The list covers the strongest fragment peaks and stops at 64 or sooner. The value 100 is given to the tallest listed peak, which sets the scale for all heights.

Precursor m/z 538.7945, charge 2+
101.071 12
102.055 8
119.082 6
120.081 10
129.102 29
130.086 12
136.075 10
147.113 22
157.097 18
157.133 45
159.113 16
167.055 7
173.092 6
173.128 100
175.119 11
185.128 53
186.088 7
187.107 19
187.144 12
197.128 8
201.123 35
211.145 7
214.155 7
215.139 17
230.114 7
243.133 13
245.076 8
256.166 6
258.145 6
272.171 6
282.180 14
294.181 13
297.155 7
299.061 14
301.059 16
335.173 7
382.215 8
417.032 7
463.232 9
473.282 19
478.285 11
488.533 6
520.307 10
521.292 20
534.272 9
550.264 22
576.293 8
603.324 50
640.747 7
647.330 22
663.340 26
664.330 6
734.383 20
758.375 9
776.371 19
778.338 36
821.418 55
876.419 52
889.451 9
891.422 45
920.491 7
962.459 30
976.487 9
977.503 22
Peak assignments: 147.113 [y1], 335.173 [y3], 463.232 [y5], 550.264 [y6], 734.383 [y8], 821.418 [y9], 920.491 [y10], 977.503 [y11], 157.097 [b2], 256.166 [b3], 130.086 [y1-NH3], 129.102 [a2], 186.088 [internal GAG], 258.145 [internal VSA]
Peptide call: VGVSAISGAGMK
P(correct): 0.99
Elemental formula: C45H81N13O15S | Theoretical neutral mass: 1075.5696 Da | Explained intensity: 21% | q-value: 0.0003 | Measured neutral mass: 1075.574 Da
Likely co-fragmented peptide: IALDEC[Carbamidomethyl]NIK, 2+, precursor 538.28. Ions: 185.128 [b2], 534.272 [y4], 778.338 [y6], 891.422 [y7], 962.459 [y8]

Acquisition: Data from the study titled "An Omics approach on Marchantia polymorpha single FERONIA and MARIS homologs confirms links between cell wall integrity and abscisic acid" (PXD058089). The biological source of the sample is Marchantia polymorpha. Sample conditions: run type: fraction series; material: thallus with rhizoids; pooled conditions: Tak-1, Tak-2, Mpfer-1, Mpmri-1; extract: strong cation exchange fractionation; fraction: SCX fraction 5. Proteins were cut into peptides with trypsin. Spectra were recorded on Q Exactive Plus using HCD fragmentation.